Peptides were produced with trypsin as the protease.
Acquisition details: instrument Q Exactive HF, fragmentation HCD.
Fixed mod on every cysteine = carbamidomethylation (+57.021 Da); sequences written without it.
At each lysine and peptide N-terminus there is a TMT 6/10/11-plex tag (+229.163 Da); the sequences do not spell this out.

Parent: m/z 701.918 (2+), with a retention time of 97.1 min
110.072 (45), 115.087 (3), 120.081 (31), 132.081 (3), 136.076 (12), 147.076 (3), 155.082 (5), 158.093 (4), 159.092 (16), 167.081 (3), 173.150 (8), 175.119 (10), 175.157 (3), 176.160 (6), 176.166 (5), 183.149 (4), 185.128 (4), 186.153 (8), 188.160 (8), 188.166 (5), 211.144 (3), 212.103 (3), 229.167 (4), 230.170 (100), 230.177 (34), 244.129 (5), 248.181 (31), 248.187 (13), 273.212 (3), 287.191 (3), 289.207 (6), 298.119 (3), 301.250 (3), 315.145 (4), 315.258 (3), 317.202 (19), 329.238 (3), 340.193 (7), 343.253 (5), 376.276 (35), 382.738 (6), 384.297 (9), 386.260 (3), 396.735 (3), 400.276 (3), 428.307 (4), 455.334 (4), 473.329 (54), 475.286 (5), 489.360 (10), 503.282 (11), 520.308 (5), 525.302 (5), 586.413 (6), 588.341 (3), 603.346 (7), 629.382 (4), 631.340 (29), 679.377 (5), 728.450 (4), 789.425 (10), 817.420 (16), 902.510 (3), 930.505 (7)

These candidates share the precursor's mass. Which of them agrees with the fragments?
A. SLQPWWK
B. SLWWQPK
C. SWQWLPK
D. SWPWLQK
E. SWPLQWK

Chosen: C (SWQWLPK). Compare the matched b and y ions: 2 for A, 4 for B, 8 for C, 3 for D and 3 for E.

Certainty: 98%
Labelled peaks:
immonium W: 159.09
intact tag: 230.17
a1: 289.21
b1: 317.20
y1: 376.28
y2: 473.33
a2: 475.29
b2: 503.28
y3: 586.41
a3: 603.35
b3: 631.34
a4: 789.43
b4: 817.42
a5: 902.51
b5: 930.51